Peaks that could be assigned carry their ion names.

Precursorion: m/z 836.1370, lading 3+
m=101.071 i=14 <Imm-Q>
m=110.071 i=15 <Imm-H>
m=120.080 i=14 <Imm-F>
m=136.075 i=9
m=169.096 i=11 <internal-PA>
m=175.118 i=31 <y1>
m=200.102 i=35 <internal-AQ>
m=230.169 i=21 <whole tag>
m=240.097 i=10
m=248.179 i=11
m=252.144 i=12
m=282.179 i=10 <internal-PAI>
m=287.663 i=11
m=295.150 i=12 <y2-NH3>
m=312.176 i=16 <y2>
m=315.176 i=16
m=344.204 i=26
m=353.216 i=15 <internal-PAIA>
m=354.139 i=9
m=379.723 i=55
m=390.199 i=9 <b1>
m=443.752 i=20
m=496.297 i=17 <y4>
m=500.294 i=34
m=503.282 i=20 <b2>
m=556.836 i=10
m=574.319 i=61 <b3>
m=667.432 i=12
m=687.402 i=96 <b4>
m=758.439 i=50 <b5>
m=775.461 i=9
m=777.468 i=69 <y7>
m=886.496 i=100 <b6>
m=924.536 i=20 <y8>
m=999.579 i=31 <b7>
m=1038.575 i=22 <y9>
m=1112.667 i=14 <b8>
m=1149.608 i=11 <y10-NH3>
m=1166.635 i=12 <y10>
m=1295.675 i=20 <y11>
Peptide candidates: {"[TMT6plex]-C[Carbamidomethyl]IALAQLLVEQNFPAIAIHR": "99%"}
Modified residues: a TMT 6/10/11-plex tag on the N-terminus and carbamidomethylation on C1
Elemental formula: C111[13C]4H189N30[15N]O29S
Error: -8.0 ppm
Share of listed intensity explained: 75%
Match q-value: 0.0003
From protein: Spliceosome RNA helicase Ddx39b (Ddx39b, Q9Z1N5)
Residues: 300-319
Organism: Mus musculus
Stretches of unproven order: P14-I16, A17-I18

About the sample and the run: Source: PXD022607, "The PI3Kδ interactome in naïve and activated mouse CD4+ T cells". Origin (species): Mus musculus. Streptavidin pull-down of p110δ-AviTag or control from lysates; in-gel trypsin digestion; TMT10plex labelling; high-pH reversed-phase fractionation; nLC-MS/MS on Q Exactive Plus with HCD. Proteins were cut into peptides with trypsin. Setup: Q Exactive Plus, HCD.